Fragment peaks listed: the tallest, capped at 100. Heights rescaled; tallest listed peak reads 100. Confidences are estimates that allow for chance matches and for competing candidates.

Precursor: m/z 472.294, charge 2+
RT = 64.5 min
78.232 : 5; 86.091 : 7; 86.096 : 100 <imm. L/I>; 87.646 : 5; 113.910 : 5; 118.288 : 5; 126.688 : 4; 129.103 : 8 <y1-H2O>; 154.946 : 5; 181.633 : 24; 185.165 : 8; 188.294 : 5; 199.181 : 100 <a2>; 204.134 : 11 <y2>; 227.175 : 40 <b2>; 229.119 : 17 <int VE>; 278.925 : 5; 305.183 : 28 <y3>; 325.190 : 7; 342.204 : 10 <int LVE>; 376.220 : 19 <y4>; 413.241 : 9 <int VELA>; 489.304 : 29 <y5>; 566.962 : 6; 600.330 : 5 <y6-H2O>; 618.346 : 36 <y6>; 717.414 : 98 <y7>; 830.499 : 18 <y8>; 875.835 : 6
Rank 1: LLVELATGK (0.99)
Formula: C43H78N10O13
Theoretical neutral mass: 942.5750 Da
Explained intensity: 84%
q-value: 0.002
Organism: Arabidopsis thaliana
Measured neutral mass: 942.573 Da
Cleavage: one end was not made by the enzyme

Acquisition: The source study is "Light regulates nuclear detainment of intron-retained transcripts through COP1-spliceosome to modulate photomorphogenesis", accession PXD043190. Sampled organism(s): Arabidopsis thaliana. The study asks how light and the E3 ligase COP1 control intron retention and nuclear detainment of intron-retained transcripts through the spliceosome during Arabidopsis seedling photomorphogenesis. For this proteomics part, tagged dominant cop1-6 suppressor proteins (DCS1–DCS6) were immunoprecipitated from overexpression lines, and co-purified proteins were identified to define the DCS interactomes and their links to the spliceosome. Conditions of this sample: genotype: DCS2 overexpression (YFP tag); treatment: immunoprecipitation bait DCS2 (YFP tag). Proteins were digested with trypsin. Acquired on Orbitrap Fusion with HCD.